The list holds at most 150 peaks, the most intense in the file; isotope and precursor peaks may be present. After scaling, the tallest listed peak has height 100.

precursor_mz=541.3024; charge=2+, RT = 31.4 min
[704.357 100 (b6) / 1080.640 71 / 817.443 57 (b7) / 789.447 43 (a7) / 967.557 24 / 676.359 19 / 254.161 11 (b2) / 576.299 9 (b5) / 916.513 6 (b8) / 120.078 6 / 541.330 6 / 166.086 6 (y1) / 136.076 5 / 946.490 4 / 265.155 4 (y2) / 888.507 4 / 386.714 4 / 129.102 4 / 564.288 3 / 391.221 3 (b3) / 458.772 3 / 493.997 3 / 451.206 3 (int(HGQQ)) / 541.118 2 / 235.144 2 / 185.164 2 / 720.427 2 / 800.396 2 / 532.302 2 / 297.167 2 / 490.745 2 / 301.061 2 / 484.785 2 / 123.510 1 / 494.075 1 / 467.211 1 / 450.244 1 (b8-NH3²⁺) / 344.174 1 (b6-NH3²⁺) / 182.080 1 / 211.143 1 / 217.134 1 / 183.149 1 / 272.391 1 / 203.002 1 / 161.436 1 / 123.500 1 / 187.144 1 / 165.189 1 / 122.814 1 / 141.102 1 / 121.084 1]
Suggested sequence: RPHGQQIVF (secure)
Formula: C49H76N16O12
Mass error: +6.8 ppm
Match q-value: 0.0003
Species: Homo sapiens
Order taken from the database: R1-P2, G4-Q5

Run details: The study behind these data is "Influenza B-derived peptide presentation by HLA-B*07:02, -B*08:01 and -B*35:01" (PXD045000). The sample originates from Homo sapiens. Conditions of this sample: strain: C1R.B*35:01; material: B-lymphoblastoid cells; genotype: transfected with HLA-B*35:01; treatment: uninfected; extract: HLA class I peptides immunopurified with W6/32 antibody; fraction: pool 8. The analysis was done without digesting the sample with a protease. Recorded on Q Exactive.